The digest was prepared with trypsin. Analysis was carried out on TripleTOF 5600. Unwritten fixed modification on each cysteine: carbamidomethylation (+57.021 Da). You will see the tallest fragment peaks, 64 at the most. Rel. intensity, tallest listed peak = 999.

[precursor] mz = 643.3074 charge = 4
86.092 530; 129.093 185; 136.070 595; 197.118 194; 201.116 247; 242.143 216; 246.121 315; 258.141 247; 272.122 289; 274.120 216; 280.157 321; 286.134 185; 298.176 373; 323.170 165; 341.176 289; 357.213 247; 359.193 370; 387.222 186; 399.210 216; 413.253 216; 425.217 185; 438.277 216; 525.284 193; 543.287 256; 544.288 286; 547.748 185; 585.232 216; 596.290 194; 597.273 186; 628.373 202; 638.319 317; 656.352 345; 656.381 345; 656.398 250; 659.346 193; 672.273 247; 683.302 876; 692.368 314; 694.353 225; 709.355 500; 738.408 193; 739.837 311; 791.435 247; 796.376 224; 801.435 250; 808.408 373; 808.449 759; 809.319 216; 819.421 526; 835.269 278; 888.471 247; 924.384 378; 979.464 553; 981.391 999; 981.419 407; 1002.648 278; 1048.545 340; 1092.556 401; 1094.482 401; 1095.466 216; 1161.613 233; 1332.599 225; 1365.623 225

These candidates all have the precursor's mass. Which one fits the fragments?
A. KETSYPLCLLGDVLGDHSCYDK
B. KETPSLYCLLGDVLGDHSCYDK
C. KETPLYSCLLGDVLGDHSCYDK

Best fit: B

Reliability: 0.99
Marked peaks: y8 981.391, y12++ 683.302, b8 979.464, b7 819.421, b9 1092.556, y9 1094.482, internal PSL 298.176, b3 359.193, b6 656.352, y13++ 739.837, b3-H2O 341.176, b5 543.287, b7-H2O 801.435, a7 791.435, b2 258.141, y5 672.273, y14++ 796.376, y4 585.232, y6 809.319, a6 628.373, y10++ 597.273